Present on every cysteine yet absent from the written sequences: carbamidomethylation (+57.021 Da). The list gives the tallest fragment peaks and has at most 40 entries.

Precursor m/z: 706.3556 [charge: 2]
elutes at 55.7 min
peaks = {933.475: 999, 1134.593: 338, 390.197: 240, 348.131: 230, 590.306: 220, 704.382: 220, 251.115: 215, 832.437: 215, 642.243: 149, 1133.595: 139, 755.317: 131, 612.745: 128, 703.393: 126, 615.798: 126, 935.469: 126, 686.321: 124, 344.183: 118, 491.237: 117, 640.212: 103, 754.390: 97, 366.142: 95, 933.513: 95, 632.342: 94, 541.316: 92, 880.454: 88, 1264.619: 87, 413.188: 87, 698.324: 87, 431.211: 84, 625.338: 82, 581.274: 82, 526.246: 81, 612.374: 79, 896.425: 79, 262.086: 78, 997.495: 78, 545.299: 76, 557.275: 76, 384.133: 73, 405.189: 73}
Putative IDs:
1. MFSITEIVTNEK: confident
Calculated mass: 1410.7065 Da
Error: -7.0 ppm
Matched intensity: 46%
Backbone bonds with an ion: 8 of 11
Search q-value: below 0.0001
Precursor neutral mass: 1410.697 Da
Fragment assignments:
251.115	a2
348.131	b3-18
366.142	b3
390.197	y3
431.211	int SITE
491.237	y4
590.306	y5
703.393	y6
832.437	y7
933.475	y8
1133.595	y10

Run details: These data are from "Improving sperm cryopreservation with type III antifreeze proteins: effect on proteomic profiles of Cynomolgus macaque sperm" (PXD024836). Sample conditions: organism: Macaca fascicularis; material: sperm. Enzyme used for proteolysis: trypsin. The mass spectrometer was timsTOF Pro.